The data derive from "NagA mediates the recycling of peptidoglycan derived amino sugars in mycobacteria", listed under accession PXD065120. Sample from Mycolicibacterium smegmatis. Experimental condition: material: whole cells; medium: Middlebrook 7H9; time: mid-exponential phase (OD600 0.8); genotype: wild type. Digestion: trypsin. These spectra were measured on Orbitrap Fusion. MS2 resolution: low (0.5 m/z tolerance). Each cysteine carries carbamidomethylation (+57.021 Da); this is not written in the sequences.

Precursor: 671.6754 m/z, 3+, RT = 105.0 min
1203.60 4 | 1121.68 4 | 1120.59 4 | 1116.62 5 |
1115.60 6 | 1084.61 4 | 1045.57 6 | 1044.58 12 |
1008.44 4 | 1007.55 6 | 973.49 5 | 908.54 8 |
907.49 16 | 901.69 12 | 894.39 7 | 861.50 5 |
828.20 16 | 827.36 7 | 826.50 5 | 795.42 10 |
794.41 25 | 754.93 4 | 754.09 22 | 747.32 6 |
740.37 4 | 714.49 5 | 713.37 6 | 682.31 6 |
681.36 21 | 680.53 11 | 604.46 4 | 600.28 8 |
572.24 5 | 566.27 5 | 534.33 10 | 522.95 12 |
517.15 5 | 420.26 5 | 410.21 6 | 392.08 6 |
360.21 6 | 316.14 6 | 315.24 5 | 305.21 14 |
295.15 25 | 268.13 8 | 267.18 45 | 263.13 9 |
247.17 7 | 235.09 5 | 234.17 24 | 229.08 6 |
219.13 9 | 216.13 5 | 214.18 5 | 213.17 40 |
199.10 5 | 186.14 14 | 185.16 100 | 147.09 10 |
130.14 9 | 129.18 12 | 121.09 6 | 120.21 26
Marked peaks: y1 (147.09); y2 (234.17); y3 (305.21); y4 (420.26); y5 (534.33); y6 (681.36); y7 (794.41); y8 (907.49); y9 (1044.58); y9++ (522.95); y10 (1115.60); y12++ (680.53); y13++ (754.09); y14++ (827.36); b2 (213.17); b3 (360.21); b12++ (740.37); y1-H2O (129.18); y2-H2O (216.13); a2 (185.16); imm F (120.21); y6 iso1 (682.31); y7 iso1 (795.42); y8 iso1 (908.54); y9 iso1 (1045.57)
Proposed peptides:
1. LVFFFDEAHLLFNDASK (99%)
Modifications: none
Intensity explained: 58%
Backbone bonds with an ion: 14 of 16
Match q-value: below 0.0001
Order not fixed by the main ion series: L1-V2, D6-E7